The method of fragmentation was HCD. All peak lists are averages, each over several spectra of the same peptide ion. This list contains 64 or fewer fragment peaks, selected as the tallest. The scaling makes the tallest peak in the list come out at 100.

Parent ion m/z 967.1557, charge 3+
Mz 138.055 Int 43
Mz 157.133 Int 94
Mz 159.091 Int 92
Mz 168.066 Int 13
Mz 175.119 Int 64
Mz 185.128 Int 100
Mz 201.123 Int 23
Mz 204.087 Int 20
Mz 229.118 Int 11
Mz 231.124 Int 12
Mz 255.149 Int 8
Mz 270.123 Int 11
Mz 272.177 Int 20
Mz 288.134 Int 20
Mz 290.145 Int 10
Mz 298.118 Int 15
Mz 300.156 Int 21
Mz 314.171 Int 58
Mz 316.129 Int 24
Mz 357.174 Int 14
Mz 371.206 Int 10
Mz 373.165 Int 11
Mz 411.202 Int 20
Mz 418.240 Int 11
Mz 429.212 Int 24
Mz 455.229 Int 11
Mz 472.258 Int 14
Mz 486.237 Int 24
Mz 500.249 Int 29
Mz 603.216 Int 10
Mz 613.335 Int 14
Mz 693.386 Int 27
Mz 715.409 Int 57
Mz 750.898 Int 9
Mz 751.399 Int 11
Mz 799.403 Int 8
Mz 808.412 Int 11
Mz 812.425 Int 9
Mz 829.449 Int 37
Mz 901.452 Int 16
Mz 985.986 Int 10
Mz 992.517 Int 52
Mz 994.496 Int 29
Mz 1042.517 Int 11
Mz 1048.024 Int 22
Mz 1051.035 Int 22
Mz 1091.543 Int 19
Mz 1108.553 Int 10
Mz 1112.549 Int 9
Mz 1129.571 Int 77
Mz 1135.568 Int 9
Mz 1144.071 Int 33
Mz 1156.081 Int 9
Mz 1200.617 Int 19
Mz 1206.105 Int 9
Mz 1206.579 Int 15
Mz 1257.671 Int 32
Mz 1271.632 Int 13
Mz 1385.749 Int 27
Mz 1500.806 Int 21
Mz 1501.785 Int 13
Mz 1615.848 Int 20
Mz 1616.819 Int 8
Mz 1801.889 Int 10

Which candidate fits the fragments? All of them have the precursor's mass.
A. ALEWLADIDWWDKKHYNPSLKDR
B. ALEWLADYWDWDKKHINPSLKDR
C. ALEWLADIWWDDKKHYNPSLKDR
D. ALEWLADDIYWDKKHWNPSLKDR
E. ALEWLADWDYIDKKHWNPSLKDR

C, namely ALEWLADIWWDDKKHYNPSLKDR.

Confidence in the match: near certain
Marked peaks: a2 157.133; Imm-W 159.091; y1 175.119; b2 185.128; SL internal 201.123; DI internal 229.118; EW-CO internal 288.134; y2 290.145; EW-H2O internal 298.118; LAD internal 300.156; b3 314.171; EW internal 316.129; WLA internal 371.206; WW internal 373.165; LEW-H2O internal 411.202; y3 418.240; LEW internal 429.212; a4 472.258; WLAD internal 486.237; b4 500.249; WWDD internal 603.216; b5 613.335; y11++ 693.386; y6 715.409; y12++ 750.898; y12++ isotope 751.399; b7 799.403; y13++ 808.412; y7-NH3 812.425; y7 829.449; y14++ 901.452; y15-NH3++ 985.986; y8 992.517; y15++ 994.496; y16-NH3++ 1042.517; y16++ 1051.035; y17++ 1108.553; y9-NH3 1112.549; y9 1129.571; y18-NH3++ 1135.568; y18++ 1144.071; y19++ 1200.617; y10 1257.671; y11 1385.749; y12 1500.806; y12 isotope 1501.785; y14 1801.889